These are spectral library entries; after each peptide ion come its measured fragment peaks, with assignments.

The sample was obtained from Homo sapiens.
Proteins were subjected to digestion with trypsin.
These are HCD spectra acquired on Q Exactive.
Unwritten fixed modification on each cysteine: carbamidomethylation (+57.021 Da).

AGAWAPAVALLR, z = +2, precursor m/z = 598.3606
84.045 0.18
84.082 0.05
86.097 0.79 "Imm-L/I"
101.072 0.20 "a2"
102.056 0.13
104.054 0.04
110.072 0.14
117.104 0.07
120.082 0.33
129.067 0.07 "b2"
129.104 0.07
130.067 0.03
136.077 0.07
143.120 0.03
147.113 0.04
155.083 0.07
157.063 0.04
157.134 0.03
158.095 0.05 "y1-17"
159.094 0.40 "Imm-W"
169.099 0.03
175.073 0.05
175.121 0.21 "y1"
183.115 0.03
183.151 0.03
185.131 0.03
197.130 0.05
199.183 0.13
200.105 0.06 "b3"
201.121 0.03
203.069 0.10
209.095 0.03
215.142 0.04
226.120 0.03
227.179 0.11
228.138 0.09
230.131 0.05
239.116 0.04
240.098 0.04
242.152 0.04 "int. AVA"
243.147 0.05
257.128 0.06
258.125 0.10
260.109 0.07
271.143 0.07
277.125 0.05
284.142 0.03
303.147 0.13
315.150 0.04 "int. GAW"
318.095 0.04
338.188 0.06
341.158 0.03
356.197 0.03
358.192 0.10 "a4"
370.250 0.11 "y7^2"
384.205 0.04
386.185 0.14 "b4"
387.181 0.05
391.145 0.03
409.225 0.04
412.202 0.06
416.231 0.03
429.229 0.08 "a5"
436.198 0.06
439.722 0.06
457.225 0.15 "b5"
463.210 0.03
466.242 0.09
472.329 0.04 "y4"
503.278 0.07
571.398 0.03 "y5"
576.287 0.03
577.288 0.05
579.287 0.04
582.360 0.07
594.308 0.23
632.324 0.11
642.440 0.05 "y6"
650.341 0.06
703.354 0.13
707.391 0.27
713.369 0.03
729.441 0.04
739.491 1.00 "y7"
741.472 0.03
745.406 0.03
781.382 0.04
782.402 0.03
782.929 0.03
810.532 0.34 "y8"
816.439 0.07
817.418 0.04
818.420 0.08
835.452 0.17
858.459 0.04
878.420 0.05
887.476 0.04
934.506 0.05
936.465 0.03
996.593 0.07
Match probability: 0.99